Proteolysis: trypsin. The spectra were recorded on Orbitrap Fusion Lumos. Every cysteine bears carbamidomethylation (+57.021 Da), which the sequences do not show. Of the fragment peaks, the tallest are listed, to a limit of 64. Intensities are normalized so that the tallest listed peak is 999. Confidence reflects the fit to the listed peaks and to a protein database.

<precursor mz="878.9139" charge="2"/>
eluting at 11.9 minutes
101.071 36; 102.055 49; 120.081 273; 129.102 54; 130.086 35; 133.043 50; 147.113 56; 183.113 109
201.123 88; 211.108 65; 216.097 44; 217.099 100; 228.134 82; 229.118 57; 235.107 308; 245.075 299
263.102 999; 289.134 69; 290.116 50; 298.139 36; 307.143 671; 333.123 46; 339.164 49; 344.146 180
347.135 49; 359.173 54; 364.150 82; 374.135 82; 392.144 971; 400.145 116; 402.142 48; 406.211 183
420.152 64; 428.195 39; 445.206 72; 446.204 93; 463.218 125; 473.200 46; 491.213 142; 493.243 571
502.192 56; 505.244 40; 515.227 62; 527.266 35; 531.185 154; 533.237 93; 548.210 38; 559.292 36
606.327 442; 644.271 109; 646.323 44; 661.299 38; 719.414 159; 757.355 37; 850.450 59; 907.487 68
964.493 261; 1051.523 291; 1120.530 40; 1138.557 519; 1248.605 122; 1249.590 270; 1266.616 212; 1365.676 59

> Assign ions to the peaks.
  147.11 y1
  307.14 y2
  406.21 y3
  493.24 y4
  606.33 y5
  719.41 y6
  850.45 y7
  964.49 y9
  1051.52 y10
  1138.56 y11
  1266.62 y12
  1365.68 y13
  263.10 b2
  392.14 b3
  491.21 b4
  129.10 y1-H2O
  130.09 y1-NH3
  289.13 y2-H2O
  290.12 y2-NH3
  1248.61 y12-H2O
  1249.59 y12-NH3
  374.14 b3-H2O
  473.20 b4-H2O
  235.11 a2
  364.15 a3
  463.22 a4
  183.11 LS-H2O internal
  201.12 LS internal
  211.11 EV-H2O internal
  216.10 QS internal
  228.13 VQ internal
  229.12 EV internal
  245.08 DE internal
  333.12 SGGM internal
  344.15 DEV internal
  347.14 SVC internal
  359.17 GGMI internal
  101.07 imm Q
  102.06 imm E
  120.08 imm F
  133.04 imm C(cam)

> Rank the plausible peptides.
FDEVQSSGGMILSVCK
ID confidence: 0.99

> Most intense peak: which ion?
Assignment for m/z 263.102: b2, i.e. the first 2 residues (FD), charge 1+.